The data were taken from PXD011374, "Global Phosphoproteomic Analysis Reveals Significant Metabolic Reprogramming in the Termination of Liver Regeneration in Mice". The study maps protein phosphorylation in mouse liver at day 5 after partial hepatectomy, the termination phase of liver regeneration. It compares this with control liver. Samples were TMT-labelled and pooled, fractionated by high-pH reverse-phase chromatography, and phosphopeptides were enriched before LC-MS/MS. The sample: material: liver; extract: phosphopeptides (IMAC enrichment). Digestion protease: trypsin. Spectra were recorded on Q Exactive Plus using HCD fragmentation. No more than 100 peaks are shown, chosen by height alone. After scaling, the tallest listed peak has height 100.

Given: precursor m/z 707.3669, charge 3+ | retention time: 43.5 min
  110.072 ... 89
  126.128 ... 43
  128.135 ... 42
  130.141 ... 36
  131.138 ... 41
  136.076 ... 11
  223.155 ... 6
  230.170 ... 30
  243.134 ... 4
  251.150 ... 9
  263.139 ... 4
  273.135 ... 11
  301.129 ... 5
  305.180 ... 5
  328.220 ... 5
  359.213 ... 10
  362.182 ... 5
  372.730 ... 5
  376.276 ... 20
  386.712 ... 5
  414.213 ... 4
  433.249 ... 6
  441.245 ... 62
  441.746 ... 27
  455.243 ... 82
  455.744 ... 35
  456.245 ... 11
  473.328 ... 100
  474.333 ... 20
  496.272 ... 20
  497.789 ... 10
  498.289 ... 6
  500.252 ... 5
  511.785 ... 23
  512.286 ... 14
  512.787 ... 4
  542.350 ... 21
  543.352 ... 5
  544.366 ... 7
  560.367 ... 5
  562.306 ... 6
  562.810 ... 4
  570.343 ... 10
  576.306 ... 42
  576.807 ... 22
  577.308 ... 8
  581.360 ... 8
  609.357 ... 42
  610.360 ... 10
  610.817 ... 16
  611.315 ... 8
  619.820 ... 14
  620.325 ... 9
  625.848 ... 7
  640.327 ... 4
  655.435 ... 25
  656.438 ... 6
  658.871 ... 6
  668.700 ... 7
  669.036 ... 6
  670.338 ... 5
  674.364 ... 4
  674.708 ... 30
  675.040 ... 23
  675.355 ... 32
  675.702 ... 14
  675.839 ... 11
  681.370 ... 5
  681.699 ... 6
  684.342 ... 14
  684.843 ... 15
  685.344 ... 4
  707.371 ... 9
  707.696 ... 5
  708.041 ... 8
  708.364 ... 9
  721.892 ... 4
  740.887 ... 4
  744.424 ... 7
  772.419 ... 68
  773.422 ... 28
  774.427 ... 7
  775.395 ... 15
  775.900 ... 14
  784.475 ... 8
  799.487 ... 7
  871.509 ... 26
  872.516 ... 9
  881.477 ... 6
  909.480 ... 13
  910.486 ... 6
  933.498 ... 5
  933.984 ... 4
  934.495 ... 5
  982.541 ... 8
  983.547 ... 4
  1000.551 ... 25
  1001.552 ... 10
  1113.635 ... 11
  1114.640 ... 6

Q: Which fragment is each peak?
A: 376.276 = y1 | 473.328 = y2 | 640.327 = y3 | 359.213 = b1 | 496.272 = b2 | 609.357 = b3 | 305.180 = b3 2+ | 772.419 = b4 | 386.712 = b4 2+ | 909.480 = b5 | 455.243 = b5 2+ | 511.785 = b6 2+ | 576.306 = b7 2+ | 619.820 = b8 2+ | 684.342 = b9 2+ | 740.887 = b10 2+ | 542.350 = y3-H3PO4 | 655.435 = y4-H3PO4 | 328.220 = y4-H3PO4 2+ | 784.475 = y5-H3PO4 | 871.509 = y6-H3PO4 | 1000.551 = y7-H3PO4 | 1113.635 = y8-H3PO4 | 625.848 = y9-H3PO4 2+ | 610.817 = b8-H2O 2+ | 775.395 = b11-H3PO4 2+ | 581.360 = a3 | 744.424 = a4 | 881.477 = a5 | 674.708 = precursor-H3PO4 3+ | 707.371 = precursor 3+ | 223.155 = internal HL-CO | 243.134 = internal LE | 251.150 = internal HL | 273.135 = internal YH-CO | 301.129 = internal YH | 414.213 = internal HLY | 110.072 = imm. H | 136.076 = imm. Y | 230.170 = tag ion | 126.128 = reporter ion | 128.135 = reporter ion | 130.141 = reporter ion | 131.138 = reporter ion | 455.744 = b5 2+ isotope | 456.245 = b5 2+ 2nd isotope | 474.333 = y2 isotope | 512.286 = b6 2+ isotope | 512.787 = b6 2+ 2nd isotope | 543.352 = y3-H3PO4 isotope | 576.807 = b7 2+ isotope | 577.308 = b7 2+ 2nd isotope | 610.360 = b3 isotope | 611.315 = b8-H2O 2+ isotope | 620.325 = b8 2+ isotope | 656.438 = y4-H3PO4 isotope | 675.040 = precursor-H3PO4 3+ isotope | 684.843 = b9 2+ isotope | 685.344 = b9 2+ 2nd isotope | 773.422 = b4 isotope | 774.427 = b4 2nd isotope | 775.900 = b11-H3PO4 2+ isotope | 872.516 = y6-H3PO4 isotope | 910.486 = b5 isotope | 1001.552 = y7-H3PO4 isotope | 1114.640 = y8-H3PO4 isotope

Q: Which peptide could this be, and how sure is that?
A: (+229.16)-EHLYHLESELS(+79.97)PK(+229.16), 99%